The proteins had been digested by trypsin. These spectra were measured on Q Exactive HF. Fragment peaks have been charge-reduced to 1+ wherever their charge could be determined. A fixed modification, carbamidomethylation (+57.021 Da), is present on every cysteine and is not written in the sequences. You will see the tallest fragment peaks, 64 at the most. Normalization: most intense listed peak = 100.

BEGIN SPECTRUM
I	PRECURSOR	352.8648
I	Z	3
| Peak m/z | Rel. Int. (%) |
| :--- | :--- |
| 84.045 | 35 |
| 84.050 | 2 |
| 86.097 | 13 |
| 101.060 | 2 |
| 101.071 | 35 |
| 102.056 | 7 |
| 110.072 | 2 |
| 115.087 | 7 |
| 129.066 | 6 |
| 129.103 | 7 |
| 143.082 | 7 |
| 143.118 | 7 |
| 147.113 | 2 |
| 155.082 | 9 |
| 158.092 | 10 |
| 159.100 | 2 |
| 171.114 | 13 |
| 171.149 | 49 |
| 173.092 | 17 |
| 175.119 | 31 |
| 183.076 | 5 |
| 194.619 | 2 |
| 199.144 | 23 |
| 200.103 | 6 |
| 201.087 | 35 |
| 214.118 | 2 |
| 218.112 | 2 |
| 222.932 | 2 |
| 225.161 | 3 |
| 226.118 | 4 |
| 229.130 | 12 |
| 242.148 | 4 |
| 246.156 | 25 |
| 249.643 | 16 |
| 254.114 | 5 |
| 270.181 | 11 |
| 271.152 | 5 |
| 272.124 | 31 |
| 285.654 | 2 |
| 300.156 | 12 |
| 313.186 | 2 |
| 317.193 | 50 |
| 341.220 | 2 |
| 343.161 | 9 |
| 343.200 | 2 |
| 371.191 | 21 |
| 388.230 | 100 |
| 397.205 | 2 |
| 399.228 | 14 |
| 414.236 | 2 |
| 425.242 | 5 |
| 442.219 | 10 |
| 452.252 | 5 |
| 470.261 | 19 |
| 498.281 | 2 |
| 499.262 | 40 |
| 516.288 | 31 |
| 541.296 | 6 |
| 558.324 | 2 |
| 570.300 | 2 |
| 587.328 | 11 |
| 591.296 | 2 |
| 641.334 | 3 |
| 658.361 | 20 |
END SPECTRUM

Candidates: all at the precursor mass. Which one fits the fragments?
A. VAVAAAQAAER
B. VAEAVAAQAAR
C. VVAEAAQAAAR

C, peptide VVAEAAQAAAR.

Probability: 99%
Labelled peaks:
- y4, 388.23
- y3, 317.19
- a2, 171.15
- y5-NH3, 499.26
- internal AE, 201.09
- Imm-E-H2O, 84.05
- Imm-Q, 101.07
- internal AEA, 272.12
- y5, 516.29
- y1, 175.12
- y2, 246.16
- b2, 199.14
- internal VAEA, 371.19
- y7, 658.36
- b5, 470.26
- internal AE-CO, 173.09
- b4, 399.23
- internal VA, 171.11
- internal VAE, 300.16
- y2-NH3, 229.13
- y6, 587.33
- b3, 270.18
- y1-NH3, 158.09
- internal AEAA, 343.16
- internal VA-CO, 143.12
- Imm-E, 102.06
- internal AA-CO, 115.09
- internal AA, 143.08
- internal AQ, 200.10
- b6, 541.30
- internal AEA-H2O, 254.11
- internal AE-H2O, 183.08
- b5-H2O, 452.25
- y7-NH3, 641.33
- y3 2+, 159.10
- y4 2+, 194.62
- y6-NH3, 570.30
- y6-NH3 2+, 285.65
- internal AAA, 214.12